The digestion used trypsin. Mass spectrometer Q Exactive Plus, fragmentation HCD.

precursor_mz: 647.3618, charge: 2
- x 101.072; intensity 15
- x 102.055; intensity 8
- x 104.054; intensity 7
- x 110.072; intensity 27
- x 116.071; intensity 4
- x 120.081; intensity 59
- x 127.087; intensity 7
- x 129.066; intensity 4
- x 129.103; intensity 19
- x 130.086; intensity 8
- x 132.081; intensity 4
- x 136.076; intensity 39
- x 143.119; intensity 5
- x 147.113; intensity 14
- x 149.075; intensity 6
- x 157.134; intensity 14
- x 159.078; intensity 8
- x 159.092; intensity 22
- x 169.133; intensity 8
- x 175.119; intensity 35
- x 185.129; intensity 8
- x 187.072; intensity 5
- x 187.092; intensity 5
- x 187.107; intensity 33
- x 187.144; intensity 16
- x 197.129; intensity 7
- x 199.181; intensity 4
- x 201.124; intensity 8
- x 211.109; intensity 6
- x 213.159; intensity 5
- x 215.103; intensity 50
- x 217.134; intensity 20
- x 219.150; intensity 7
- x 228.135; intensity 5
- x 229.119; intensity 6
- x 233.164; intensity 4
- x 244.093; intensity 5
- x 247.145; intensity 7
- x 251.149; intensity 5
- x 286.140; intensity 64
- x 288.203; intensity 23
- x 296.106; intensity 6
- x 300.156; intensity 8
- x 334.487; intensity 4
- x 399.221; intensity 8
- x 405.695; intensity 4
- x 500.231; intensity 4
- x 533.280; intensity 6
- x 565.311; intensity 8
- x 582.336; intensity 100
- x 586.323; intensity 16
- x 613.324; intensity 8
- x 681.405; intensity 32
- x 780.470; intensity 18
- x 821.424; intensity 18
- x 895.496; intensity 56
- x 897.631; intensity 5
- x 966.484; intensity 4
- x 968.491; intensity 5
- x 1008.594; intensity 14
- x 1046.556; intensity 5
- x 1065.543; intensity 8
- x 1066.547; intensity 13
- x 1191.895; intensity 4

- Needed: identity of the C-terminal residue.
  Arginine, i.e. R.

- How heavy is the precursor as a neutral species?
  Multiplying (m/z − 1.00728) by 2 gives a neutral mass of 1292.709 Da.

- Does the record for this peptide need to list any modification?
  No, none.

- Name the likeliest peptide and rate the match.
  {"DVAIDVVPPNVR": 0.99}

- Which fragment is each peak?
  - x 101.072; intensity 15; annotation ?
- x 102.055; intensity 8; annotation ?
- x 104.054; intensity 7; annotation ?
- x 110.072; intensity 27; annotation ?
- x 116.071; intensity 4; annotation ?
- x 120.081; intensity 59; annotation ?
- x 127.087; intensity 7; annotation ?
- x 129.066; intensity 4; annotation ?
- x 129.103; intensity 19; annotation ?
- x 130.086; intensity 8; annotation ?
- x 132.081; intensity 4; annotation ?
- x 136.076; intensity 39; annotation ?
- x 143.119; intensity 5; annotation ?
- x 147.113; intensity 14; annotation ?
- x 149.075; intensity 6; annotation ?
- x 157.134; intensity 14; annotation internal AI-CO
- x 159.078; intensity 8; annotation ?
- x 159.092; intensity 22; annotation ?
- x 169.133; intensity 8; annotation internal VP-CO
- x 175.119; intensity 35; annotation y1
- x 185.129; intensity 8; annotation internal AI
- x 187.072; intensity 5; annotation ?
- x 187.092; intensity 5; annotation ?
- x 187.107; intensity 33; annotation a2
- x 187.144; intensity 16; annotation ?
- x 197.129; intensity 7; annotation internal VP
- x 199.181; intensity 4; annotation ?
- x 201.124; intensity 8; annotation internal ID-CO
- x 211.109; intensity 6; annotation ?
- x 213.159; intensity 5; annotation ?
- x 215.103; intensity 50; annotation b2
- x 217.134; intensity 20; annotation ?
- x 219.150; intensity 7; annotation ?
- x 228.135; intensity 5; annotation ?
- x 229.119; intensity 6; annotation internal ID
- x 233.164; intensity 4; annotation ?
- x 244.093; intensity 5; annotation ?
- x 247.145; intensity 7; annotation ?
- x 251.149; intensity 5; annotation ?
- x 286.140; intensity 64; annotation b3
- x 288.203; intensity 23; annotation ?
- x 296.106; intensity 6; annotation ?
- x 300.156; intensity 8; annotation internal AID
- x 334.487; intensity 4; annotation ?
- x 399.221; intensity 8; annotation b4
- x 405.695; intensity 4; annotation ?
- x 500.231; intensity 4; annotation ?
- x 533.280; intensity 6; annotation ?
- x 565.311; intensity 8; annotation y5-NH3
- x 582.336; intensity 100; annotation y5
- x 586.323; intensity 16; annotation ?
- x 613.324; intensity 8; annotation b6
- x 681.405; intensity 32; annotation y6
- x 780.470; intensity 18; annotation y7
- x 821.424; intensity 18; annotation ?
- x 895.496; intensity 56; annotation y8
- x 897.631; intensity 5; annotation ?
- x 966.484; intensity 4; annotation ?
- x 968.491; intensity 5; annotation ?
- x 1008.594; intensity 14; annotation y9
- x 1046.556; intensity 5; annotation ?
- x 1065.543; intensity 8; annotation ?
- x 1066.547; intensity 13; annotation ?
- x 1191.895; intensity 4; annotation ?

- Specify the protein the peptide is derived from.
  CASP8 and FADD-like apoptosis regulator (CFLAR, O15519), residues 27 to 38.